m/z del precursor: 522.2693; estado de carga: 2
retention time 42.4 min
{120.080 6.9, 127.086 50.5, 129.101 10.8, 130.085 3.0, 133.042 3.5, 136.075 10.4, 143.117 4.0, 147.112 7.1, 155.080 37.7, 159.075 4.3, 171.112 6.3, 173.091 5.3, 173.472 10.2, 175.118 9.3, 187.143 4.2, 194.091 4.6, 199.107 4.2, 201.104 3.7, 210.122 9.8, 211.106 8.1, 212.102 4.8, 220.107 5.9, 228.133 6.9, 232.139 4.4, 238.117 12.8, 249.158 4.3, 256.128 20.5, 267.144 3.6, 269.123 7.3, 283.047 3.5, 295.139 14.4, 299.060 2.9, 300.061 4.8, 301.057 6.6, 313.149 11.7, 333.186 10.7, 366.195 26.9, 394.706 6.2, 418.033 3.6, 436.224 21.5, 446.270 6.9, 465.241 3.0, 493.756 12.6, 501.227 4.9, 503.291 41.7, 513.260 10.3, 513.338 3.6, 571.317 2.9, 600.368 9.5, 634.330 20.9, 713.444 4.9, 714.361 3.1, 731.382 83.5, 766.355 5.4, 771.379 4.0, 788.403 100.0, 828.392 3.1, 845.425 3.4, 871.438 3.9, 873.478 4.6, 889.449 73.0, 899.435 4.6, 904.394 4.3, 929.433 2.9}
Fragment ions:
m/z 127.086: a2
m/z 143.117: int GL-CO
m/z 155.080: b2
m/z 159.075: int TG
m/z 171.112: int GL
m/z 175.118: y1
m/z 199.107: int PT
m/z 228.133: a3
m/z 232.139: y2
m/z 238.117: b3-H2O
m/z 256.128: b3
m/z 295.139: b4-H2O
m/z 313.149: b4
m/z 333.186: y3
m/z 366.195: y7++
m/z 394.706: y8++
m/z 436.224: y9-H2O++
m/z 446.270: y4
m/z 493.756: y10++
m/z 503.291: y5
m/z 513.260: precursor-H2O++
m/z 634.330: y6
m/z 714.361: y7-NH3
m/z 731.382: y7
m/z 771.379: y8-NH3
m/z 788.403: y8
m/z 871.438: y9-H2O
m/z 889.449: y9
Top candidate: GPTGPMGLTGR
Assignment confidence: 99%
PTMs: none
Monoisotopic mass: 1042.5230 Da
Mass error: +1.0 ppm
Explained intensity: 76%
Cleavages seen: 10 of 10
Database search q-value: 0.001
Stretches of unproven order: none

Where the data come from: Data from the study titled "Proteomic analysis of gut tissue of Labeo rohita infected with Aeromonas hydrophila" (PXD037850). This sample is of Labeo rohita origin. The sample: material: intestine tissue; treatment: vehicle (PBS injection); time: 48 hours post infection. Protein digestion was performed with trypsin. Note that the data were acquired on Orbitrap Fusion with HCD fragmentation.